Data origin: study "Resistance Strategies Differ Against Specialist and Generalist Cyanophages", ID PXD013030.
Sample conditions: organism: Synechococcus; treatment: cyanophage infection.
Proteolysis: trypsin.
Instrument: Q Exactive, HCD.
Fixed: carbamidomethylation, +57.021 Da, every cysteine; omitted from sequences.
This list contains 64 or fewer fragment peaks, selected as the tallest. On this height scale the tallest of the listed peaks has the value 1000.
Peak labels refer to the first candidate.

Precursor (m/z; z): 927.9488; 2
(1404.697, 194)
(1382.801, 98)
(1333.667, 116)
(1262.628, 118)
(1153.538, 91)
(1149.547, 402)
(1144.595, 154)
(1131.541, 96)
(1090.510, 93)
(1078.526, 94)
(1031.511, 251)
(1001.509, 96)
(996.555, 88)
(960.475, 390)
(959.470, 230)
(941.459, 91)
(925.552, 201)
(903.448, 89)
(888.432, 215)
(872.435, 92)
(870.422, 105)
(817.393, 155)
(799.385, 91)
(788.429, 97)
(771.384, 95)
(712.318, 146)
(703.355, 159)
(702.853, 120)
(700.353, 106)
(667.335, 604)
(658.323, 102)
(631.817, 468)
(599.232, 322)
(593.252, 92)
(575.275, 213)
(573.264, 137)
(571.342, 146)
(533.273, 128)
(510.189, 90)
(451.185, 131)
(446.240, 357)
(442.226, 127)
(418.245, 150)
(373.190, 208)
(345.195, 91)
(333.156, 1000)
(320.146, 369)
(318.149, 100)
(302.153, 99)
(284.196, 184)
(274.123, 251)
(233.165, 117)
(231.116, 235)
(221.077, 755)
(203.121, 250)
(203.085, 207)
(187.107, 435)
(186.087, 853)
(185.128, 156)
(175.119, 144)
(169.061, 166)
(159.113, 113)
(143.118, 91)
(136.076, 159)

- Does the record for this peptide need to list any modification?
  Negative.

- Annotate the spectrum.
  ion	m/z
b2-NH3	169.061
b2	186.087
y2	221.077
internal-AAM	274.123
internal-AMV	302.153
internal-MVS	318.149
y3	320.146
b3	333.156
internal-AAMV	373.190
a4	418.245
b4	446.240
y4	451.185
b5	533.273
y6	593.252
b11-H2O	1131.541
b11	1149.547
b12	1262.628
b13	1333.667
b14	1404.697

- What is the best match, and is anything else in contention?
  GQFISTSEIDALAAMVSD
Conf.: 99%

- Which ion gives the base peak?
  The annotation at m/z 333.156 is b3, which stands for the first 3 residues (GQF), charge 1+.